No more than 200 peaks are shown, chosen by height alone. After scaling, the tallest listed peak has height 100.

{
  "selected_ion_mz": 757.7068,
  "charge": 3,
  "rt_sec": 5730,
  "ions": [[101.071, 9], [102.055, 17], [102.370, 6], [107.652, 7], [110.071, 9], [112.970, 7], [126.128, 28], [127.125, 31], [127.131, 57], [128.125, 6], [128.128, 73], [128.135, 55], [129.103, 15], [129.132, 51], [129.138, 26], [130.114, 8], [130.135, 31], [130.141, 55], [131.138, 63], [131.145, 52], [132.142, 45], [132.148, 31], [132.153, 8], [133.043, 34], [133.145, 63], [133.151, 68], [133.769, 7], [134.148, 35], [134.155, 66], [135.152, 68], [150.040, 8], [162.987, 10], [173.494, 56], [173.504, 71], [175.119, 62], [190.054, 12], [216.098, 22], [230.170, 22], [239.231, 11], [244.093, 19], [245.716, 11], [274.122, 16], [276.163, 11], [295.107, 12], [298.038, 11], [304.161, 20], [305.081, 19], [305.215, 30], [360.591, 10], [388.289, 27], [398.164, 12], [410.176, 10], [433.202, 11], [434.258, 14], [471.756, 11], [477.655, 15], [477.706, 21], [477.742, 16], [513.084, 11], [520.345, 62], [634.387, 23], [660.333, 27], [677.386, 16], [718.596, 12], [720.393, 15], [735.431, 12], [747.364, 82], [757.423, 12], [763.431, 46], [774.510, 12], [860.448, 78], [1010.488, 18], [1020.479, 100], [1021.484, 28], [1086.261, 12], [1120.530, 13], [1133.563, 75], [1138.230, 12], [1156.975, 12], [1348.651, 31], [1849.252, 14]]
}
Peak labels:
- 101.071: Q immonium
- 102.055: E immonium
- 126.128: reporter ion
- 127.125: reporter ion
- 127.131: reporter ion
- 128.125: reporter ion
- 128.128: reporter ion
- 128.135: reporter ion
- 129.132: reporter ion
- 129.138: reporter ion
- 130.135: reporter ion
- 130.141: reporter ion
- 131.138: reporter ion
- 131.145: reporter ion
- 132.142: reporter ion
- 132.148: reporter ion
- 132.153: reporter ion
- 133.043: C(cam) immonium
- 133.145: reporter ion
- 133.151: reporter ion
- 134.148: reporter ion
- 134.155: reporter ion
- 135.152: reporter ion
- 175.119: y1
- 216.098: internal SQ
- 244.093: internal NE
- 274.122: internal LC(+57.02)
- 304.161: y2
- 305.215: tag ion
- 433.202: y3
- 520.345: b2
- 634.387: b3
- 660.333: y5
- 735.431: a4
- 747.364: y6
- 763.431: b4
- 860.448: y7
- 1010.488: b6
- 1020.479: y8
- 1021.484: y8 13C
- 1120.530: b7-H2O
- 1133.563: y9
- 1348.651: y11
Shortlist:
- SK(+304.21)NEC(+57.02)SQLC(+57.02)LSLNEER | firm
Mods: a TMTpro tag on K2, carbamidomethylation on C5 and carbamidomethylation on C9
Elemental formula: C85[13C]7H156N26[15N]2O34S2
Error: +1.3 ppm
Cleavages seen: 13 of 15
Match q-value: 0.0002
Protein match: Leucine zipper protein 1 (Luzp1, Q8R4U7)
Protein positions: 130-145

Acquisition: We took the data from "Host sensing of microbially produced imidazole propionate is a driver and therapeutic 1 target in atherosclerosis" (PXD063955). Source organism: Mus musculus. The digestion used trypsin. Fragment spectra were generated by HCD and measured on Orbitrap Fusion.